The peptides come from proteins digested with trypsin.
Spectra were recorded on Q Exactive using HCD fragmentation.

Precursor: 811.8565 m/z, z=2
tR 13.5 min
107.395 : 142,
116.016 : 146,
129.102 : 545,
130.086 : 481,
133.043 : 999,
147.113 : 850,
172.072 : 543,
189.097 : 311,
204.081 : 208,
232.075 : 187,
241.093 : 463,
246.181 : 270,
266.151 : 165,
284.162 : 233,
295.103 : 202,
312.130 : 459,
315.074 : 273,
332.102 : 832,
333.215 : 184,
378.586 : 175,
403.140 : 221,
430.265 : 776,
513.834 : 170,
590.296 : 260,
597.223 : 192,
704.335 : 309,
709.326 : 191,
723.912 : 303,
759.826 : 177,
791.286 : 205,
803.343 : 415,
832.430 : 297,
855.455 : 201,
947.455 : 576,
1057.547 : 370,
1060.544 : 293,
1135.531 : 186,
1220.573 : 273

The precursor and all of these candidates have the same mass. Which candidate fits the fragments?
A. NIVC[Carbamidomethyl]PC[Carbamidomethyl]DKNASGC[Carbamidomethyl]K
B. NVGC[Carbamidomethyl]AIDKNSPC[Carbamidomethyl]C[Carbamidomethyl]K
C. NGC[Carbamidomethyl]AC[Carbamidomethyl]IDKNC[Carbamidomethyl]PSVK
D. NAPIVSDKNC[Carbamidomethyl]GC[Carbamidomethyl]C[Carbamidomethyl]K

C, i.e. NGC[Carbamidomethyl]AC[Carbamidomethyl]IDKNC[Carbamidomethyl]PSVK. Matching b and y ions: 1 for A, 1 for B, 15 for C and 1 for D.

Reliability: 99%
Peaks accounted for: y_1 at 147.113, y_2 at 246.181, y_3 at 333.215, y_4 at 430.265, y_5 at 590.296, y_6 at 704.335, y_7 at 832.430, y_8 at 947.455, y_9 at 1060.544, y_10 at 1220.573, b_2 at 172.072, b_3 at 332.102, b_4 at 403.140, b_7 at 791.286, b_10(2+) at 597.223, y_1-H2O at 129.102, y_1-NH3 at 130.086, b_3-NH3 at 315.074, precursor-NH3(2+) at 803.343, int(C[Carbamidomethyl]A-CO) at 204.081, int(C[Carbamidomethyl]A) at 232.075, int(PSV-H2O) at 266.151, int(PSV) at 284.162, imm(C(cam)) at 133.043